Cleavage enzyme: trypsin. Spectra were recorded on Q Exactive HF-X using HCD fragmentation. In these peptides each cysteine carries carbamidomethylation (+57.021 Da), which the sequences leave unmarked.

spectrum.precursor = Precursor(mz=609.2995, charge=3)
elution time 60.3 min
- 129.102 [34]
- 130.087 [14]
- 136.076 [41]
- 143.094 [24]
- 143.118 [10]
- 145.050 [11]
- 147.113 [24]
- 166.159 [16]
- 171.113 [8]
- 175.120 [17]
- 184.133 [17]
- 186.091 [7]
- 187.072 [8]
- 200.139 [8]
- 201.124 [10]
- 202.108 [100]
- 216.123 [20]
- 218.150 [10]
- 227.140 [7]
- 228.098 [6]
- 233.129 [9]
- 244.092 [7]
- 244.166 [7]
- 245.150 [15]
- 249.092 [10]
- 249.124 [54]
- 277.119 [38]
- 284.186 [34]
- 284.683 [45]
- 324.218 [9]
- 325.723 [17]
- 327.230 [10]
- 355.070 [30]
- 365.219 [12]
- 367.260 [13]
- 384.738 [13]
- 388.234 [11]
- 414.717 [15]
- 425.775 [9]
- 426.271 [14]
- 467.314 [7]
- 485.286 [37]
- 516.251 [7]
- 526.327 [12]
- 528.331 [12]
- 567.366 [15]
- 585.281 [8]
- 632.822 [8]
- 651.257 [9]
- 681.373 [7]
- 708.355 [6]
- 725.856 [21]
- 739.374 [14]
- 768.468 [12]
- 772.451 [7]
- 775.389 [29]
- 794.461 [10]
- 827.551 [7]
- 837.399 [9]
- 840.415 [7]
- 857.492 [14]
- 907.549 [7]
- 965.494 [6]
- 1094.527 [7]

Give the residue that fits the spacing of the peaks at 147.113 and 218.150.
The residue mass of alanine (A) is 71.037, which matches the gap of 71.037.

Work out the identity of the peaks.
147.113 [y1 +K]; 218.150 [y2 +A]; 365.219 [y3 +F]; 708.355 [y6 +EVD]; 837.399 [y7 +E]; 965.494 [y8 +K]; 1094.527 [y9 +E]; 632.822 [y11^2 +GI]; 725.856 [y13^2 +GE]; 775.389 [y14^2 +V]; 277.119 [b2 +FE]; 129.102 [y1-H2O]; 130.087 [y1-NH3]; 200.139 [y2-H2O]; 201.124 [y2-NH3]; 249.124 [a2]; 244.092 [GEG internal]

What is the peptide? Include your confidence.
FEVGEGIEKEEVDFAK 99%

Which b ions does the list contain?
b2.